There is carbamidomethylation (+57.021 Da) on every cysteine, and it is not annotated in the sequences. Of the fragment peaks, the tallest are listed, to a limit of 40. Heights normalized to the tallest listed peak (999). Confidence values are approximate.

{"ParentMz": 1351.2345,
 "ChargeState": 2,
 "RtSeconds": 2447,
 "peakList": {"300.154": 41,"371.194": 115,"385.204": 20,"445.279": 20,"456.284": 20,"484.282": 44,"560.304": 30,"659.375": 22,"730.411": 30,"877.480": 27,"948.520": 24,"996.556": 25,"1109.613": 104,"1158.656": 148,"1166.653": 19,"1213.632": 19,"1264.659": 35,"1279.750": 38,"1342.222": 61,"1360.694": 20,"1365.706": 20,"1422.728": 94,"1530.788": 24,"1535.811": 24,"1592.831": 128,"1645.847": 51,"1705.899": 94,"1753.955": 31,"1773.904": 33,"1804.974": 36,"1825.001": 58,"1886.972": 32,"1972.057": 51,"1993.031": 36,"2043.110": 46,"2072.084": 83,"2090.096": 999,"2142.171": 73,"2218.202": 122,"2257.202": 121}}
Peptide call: AVEAIKPGMVLGLGTGSTAAFAVDQIGK (prob. 0.99)
Elemental formula: C120H201N31O37S
Monoisotopic mass: 2700.4520 Da
Error: +0.9 ppm
Precursor neutral mass: 2700.454 Da
Order taken from the database: A1-E3, G8-M9, G16-A19, Q25-K28
Labelled peaks: 300.154 (b3+), 371.194 (b4+), 445.279 (y4+), 456.284 (a5+), 484.282 (b5+), 560.304 (y5+), 659.375 (y6+), 730.411 (y7+), 877.480 (y8+), 948.520 (y9+), 996.556 (b10+), 1109.613 (y23++), 1166.653 (b12+), 1264.659 (y13+), 1279.750 (b13+), 1342.222 (prec-H2O++), 1365.706 (y14+), 1422.728 (y15+), 1535.811 (y16+), 1592.831 (y17+), 1705.899 (y18+), 1753.955 (b19+), 1804.974 (y19+), 1825.001 (b20+), 1972.057 (b21+), 1993.031 (y21+), 2043.110 (b22+), 2072.084 (y22-H2O+), 2090.096 (y22+), 2142.171 (b23+), 2218.202 (y23+), 2257.202 (b24+)

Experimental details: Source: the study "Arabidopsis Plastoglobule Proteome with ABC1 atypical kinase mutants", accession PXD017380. Source species: Arabidopsis thaliana. Experimental condition: strain: Col-0; time: 2.5 weeks growth; medium: soil, 16 hour photoperiod. Enzyme: trypsin. Data were collected on Q Exactive.